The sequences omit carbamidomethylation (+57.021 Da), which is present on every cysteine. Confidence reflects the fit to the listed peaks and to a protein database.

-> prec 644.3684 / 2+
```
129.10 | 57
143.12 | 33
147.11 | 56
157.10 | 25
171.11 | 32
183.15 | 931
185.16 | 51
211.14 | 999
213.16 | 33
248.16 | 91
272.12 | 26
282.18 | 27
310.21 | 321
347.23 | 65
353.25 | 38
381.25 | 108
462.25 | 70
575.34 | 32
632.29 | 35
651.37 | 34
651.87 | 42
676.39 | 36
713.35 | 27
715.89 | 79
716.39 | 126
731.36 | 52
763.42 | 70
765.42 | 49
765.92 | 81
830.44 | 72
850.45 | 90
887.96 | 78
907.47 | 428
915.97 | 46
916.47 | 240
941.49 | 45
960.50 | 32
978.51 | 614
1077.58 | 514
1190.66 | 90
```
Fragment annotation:
147.11: y1
248.16: y2
347.23: y3
462.25: y4
575.34: y5
676.39: y6
763.42: y7
850.45: y8
907.47: y9
978.51: y10
1077.58: y11
1190.66: y12
211.14: b2
310.21: b3
381.25: b4
941.49: b10
129.10: y1-H2O
960.50: y10-H2O
183.15: a2
353.25: a4
143.12: int VA-CO
171.11: int VA
185.16: int LV-CO
213.16: int LV
What it could be:
1. PLVAGSSTLDVTK (0.90)
Mods: none
Formula: C56H98N14O20
Calculated monoisotopic mass: 1286.7082 Da
Mass error: +10.9 ppm
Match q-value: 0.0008
Neutral mass: 1286.722 Da
Cleavage: one end was not made by the enzyme
Residues the ladder does not order: none

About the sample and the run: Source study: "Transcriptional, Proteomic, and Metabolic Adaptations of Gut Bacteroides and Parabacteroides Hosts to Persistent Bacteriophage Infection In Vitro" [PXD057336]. Cleaved with trypsin. Fragment spectra were generated by HCD and measured on Orbitrap Exploris 480.